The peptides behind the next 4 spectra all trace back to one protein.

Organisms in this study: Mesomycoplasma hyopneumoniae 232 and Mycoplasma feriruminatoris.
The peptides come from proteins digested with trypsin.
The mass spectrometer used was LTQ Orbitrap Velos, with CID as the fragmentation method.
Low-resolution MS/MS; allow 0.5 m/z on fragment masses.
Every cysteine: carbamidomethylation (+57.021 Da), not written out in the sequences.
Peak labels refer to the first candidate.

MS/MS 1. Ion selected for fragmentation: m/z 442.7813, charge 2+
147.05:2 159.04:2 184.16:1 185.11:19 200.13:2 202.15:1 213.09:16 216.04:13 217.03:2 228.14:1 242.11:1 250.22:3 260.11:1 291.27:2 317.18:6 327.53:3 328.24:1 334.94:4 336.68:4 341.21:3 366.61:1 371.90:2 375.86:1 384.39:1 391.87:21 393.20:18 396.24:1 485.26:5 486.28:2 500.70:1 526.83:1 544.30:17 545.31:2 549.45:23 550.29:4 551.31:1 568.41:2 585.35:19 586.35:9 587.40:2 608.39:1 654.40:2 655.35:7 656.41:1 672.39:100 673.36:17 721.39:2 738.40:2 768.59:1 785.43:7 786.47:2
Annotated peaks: 185.11 (a2), 213.09 (b2), 216.04 (y4++), 317.18 (y3), 336.68 (y6++), 341.21 (b3), 393.20 (y7++), 544.30 (y5), 545.31 (y5 isotope), 568.41 (b5), 654.40 (y6-H2O), 655.35 (y6-NH3), 656.41 (y6-NH3 isotope), 672.39 (y6), 673.36 (y6 isotope), 738.40 (b7), 785.43 (y7), 786.47 (y7 isotope)
Possible peptides:
#1 VLQNIGIK (confident)

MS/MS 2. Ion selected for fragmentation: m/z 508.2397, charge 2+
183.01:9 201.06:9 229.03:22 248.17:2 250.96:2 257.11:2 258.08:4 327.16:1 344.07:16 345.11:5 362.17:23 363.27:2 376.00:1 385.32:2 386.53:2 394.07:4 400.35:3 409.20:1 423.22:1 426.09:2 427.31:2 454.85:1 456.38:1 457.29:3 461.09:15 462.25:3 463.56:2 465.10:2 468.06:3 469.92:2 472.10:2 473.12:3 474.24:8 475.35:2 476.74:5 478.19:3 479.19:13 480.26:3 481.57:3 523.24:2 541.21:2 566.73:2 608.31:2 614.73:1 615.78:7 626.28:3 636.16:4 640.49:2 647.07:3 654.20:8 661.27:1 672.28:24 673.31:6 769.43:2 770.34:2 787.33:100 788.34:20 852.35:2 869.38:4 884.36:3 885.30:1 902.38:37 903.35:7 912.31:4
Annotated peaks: 201.06 (a2), 229.03 (b2), 258.08 (y2-NH3), 344.07 (b3), 362.17 (y3), 363.27 (y3 isotope), 479.19 (a4), 626.28 (a5), 636.16 (b5-H2O), 654.20 (b5), 672.28 (y5), 673.31 (y5 isotope), 787.33 (y6), 788.34 (y6 isotope), 869.38 (b7), 884.36 (y7-H2O), 902.38 (y7), 903.35 (y7 isotope)
Possible peptides:
#1 LDDYFSQK (confident)

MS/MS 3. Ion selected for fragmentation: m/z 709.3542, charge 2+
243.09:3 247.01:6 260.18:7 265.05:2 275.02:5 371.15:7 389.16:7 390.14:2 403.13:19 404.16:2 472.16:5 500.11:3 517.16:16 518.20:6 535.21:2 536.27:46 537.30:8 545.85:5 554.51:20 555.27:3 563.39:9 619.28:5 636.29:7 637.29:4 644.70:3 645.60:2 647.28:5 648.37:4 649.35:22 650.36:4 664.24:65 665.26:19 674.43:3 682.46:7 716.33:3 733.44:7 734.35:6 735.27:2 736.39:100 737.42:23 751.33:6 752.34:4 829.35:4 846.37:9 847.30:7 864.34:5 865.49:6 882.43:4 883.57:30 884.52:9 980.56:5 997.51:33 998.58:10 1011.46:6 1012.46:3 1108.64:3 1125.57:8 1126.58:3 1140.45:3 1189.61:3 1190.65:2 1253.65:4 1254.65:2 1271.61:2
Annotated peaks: 243.09 (y2-NH3), 260.18 (y2), 265.05 (a2), 275.02 (b2-H2O), 371.15 (y3-H2O), 389.16 (y3), 390.14 (y3 isotope), 403.13 (b3-H2O), 517.16 (b4-H2O), 535.21 (b4), 536.27 (y4), 537.30 (y4 isotope), 554.51 (y9-H2O++), 563.39 (y9++), 649.35 (y5), 650.36 (y5 isotope), 664.24 (b5-H2O), 736.39 (y6), 737.42 (y6 isotope), 751.33 (b6-H2O), 864.34 (b7-H2O), 882.43 (b7), 883.57 (y7), 884.52 (y7 isotope), 980.56 (y8-NH3), 997.51 (y8), 998.58 (y8 isotope), 1011.46 (b8-H2O), 1108.64 (y9-NH3), 1125.57 (y9), 1126.58 (y9 isotope), 1140.45 (b9-H2O), 1253.65 (b10-H2O)
Possible peptides:
#1 EYQNFSIFEIK (confident)

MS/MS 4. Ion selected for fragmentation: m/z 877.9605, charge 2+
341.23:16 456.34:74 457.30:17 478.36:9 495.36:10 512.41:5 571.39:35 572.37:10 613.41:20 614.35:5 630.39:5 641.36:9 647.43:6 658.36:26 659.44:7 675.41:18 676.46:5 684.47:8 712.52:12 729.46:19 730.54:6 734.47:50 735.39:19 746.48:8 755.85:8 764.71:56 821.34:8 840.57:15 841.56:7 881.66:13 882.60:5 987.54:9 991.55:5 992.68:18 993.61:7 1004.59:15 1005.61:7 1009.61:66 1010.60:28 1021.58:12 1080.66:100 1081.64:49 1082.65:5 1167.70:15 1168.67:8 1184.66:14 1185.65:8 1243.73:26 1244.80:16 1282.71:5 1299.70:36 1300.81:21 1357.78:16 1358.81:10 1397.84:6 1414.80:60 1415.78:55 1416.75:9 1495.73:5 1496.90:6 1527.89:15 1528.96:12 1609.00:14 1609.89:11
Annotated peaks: 341.23 (b3), 456.34 (y4), 457.30 (y4 isotope), 495.36 (b5-NH3), 512.41 (b5), 571.39 (y5), 572.37 (y5 isotope), 613.41 (y10-H2O++), 647.43 (a6), 658.36 (b6-NH3), 659.44 (b6-NH3 isotope), 675.41 (b6), 676.46 (b6 isotope), 729.46 (b7-NH3), 730.54 (b7-NH3 isotope), 734.47 (y6), 735.39 (y6 isotope), 746.48 (b7), 764.71 (y13++), 821.34 (y14++), 881.66 (y7), 882.60 (y7 isotope), 991.55 (y8-H2O), 992.68 (y8-NH3), 1004.59 (b9-NH3), 1005.61 (b9-NH3 isotope), 1009.61 (y8), 1010.60 (y8 isotope), 1021.58 (b9), 1080.66 (y9), 1081.64 (y9 isotope), 1167.70 (b10-NH3), 1168.67 (b10-NH3 isotope), 1184.66 (b10), 1185.65 (b10 isotope), 1243.73 (y10), 1244.80 (y10 isotope), 1282.71 (b11-NH3), 1299.70 (b11), 1300.81 (b11 isotope), 1357.78 (y11), 1358.81 (y11 isotope), 1397.84 (y12-NH3), 1414.80 (y12), 1415.78 (y12 isotope), 1495.73 (b13), 1496.90 (b13 isotope), 1527.89 (y13), 1528.96 (y13 isotope), 1609.00 (b14), 1609.89 (b14 isotope)
Possible peptides:
#1 NLLGNYAQFYDPVIK (confident)

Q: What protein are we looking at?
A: lipoate--protein ligase (lplA, Q600Y0, Mesomycoplasma hyopneumoniae).

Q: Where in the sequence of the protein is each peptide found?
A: NLLGNYAQFYDPVIK (100-114), VLQNIGIK (115-122), EYQNFSIFEIK (199-209), LDDYFSQK (324-331).

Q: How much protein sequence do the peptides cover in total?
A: That is 42 of 343 residues, so 12%.